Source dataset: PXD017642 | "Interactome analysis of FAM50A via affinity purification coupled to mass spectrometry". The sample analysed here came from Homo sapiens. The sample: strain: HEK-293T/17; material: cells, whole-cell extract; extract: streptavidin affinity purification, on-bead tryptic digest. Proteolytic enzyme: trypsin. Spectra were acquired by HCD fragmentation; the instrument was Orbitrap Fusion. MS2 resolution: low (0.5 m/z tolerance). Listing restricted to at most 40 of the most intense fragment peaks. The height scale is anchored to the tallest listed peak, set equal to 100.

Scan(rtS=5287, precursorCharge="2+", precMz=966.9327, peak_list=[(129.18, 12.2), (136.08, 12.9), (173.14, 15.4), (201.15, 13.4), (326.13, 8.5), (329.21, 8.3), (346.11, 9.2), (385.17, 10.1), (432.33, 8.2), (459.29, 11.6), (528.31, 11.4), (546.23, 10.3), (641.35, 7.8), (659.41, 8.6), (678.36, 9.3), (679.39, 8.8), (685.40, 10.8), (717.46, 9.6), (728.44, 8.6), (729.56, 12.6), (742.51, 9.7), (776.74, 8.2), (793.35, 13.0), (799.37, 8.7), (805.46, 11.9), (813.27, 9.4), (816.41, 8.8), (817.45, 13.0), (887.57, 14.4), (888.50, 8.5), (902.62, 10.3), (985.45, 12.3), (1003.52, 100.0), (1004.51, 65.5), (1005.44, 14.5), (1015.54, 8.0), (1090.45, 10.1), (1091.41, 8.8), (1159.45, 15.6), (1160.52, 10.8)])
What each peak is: 678.36 (y6); 793.35 (y7 +D); 1003.52 (y9 +PL); 1159.45 (y11 +GV); 201.15 (b2 +SL); 546.23 (b5 +DDD); 659.41 (b6 +L); 129.18 (y1-18); 985.45 (y9-18); 685.40 (y13-18(2+)); 528.31 (b5-18); 641.35 (b6-18); 813.27 (b8-18); 173.14 (a2); 1004.51 (y9 M+1); 1160.52 (y11 M+1)
Sequence: SLDDDLDGVPLDATEDS(fo)K
Confidence in the match: 25%
Other candidates: SLDDDLDGVPLDAT(fo)EDSK (prob. 15%); anything else (prob. 60%)
Measured neutral mass: 1931.851 Da